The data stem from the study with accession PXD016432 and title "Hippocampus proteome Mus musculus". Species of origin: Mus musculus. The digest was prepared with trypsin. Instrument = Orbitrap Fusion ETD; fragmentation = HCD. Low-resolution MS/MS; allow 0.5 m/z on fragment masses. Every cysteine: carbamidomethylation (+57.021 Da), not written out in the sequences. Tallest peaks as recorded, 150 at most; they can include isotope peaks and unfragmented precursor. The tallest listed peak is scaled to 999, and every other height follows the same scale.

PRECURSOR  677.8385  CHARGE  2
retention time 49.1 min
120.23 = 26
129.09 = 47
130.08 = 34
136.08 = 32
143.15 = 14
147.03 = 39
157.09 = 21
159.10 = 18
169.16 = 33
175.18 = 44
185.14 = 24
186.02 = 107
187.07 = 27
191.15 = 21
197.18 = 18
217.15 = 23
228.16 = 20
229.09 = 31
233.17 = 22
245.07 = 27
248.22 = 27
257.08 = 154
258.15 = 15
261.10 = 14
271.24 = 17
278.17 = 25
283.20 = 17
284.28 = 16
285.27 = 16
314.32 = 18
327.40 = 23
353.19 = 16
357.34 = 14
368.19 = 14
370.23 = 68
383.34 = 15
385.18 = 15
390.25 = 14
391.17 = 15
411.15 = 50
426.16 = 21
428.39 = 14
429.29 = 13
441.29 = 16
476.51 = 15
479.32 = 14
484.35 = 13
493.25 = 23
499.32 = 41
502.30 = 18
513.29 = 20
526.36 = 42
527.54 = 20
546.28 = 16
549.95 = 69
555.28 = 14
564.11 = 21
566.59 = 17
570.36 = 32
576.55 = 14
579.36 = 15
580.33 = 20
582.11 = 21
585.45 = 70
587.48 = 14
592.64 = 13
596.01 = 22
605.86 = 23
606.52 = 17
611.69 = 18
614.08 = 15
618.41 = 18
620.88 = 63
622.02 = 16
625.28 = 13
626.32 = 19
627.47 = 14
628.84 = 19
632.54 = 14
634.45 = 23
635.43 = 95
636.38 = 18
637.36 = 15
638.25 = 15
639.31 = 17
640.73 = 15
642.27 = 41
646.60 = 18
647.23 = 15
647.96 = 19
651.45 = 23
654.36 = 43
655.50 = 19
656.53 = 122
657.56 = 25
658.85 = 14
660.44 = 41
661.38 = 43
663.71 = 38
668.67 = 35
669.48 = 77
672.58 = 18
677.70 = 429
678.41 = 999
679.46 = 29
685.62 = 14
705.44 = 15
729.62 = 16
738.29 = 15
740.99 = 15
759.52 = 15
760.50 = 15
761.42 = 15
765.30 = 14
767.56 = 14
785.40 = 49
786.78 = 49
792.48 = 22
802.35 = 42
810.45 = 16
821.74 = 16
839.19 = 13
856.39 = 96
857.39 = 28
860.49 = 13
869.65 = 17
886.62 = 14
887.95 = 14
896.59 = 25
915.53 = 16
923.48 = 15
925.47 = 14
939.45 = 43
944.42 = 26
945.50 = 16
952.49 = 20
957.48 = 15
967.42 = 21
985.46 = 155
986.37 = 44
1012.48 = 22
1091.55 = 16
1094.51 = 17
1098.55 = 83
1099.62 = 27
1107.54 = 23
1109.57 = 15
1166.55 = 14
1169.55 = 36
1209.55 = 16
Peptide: (carb)-AAALEAMKDYTK (strong)
Modified residues: carbamylation on the N-terminus; Molecular formula: C58H95N15O20S; Bond coverage: 10 of 11; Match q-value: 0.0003; Source protein: Stress-induced-phosphoprotein 1 (Stip1, Q60864)
Fragment annotation: 129.09: y1-H2O; 136.08: immonium Y; 147.03: y1; 186.02: b2; 229.09: a3; 248.22: y2; 257.08: b3; 370.23: b4; 411.15: y3; 499.32: b5; 549.95: y9++; 570.36: b6; 585.45: y10++; 620.88: y11++; 654.36: y5; 655.50: y5 isotope; 785.40: y6; 856.39: y7; 857.39: y7 isotope; 944.42: b9; 945.50: b9 isotope; 985.46: y8; 986.37: y8 isotope; 1098.55: y9; 1099.62: y9 isotope; 1107.54: b10; 1169.55: y10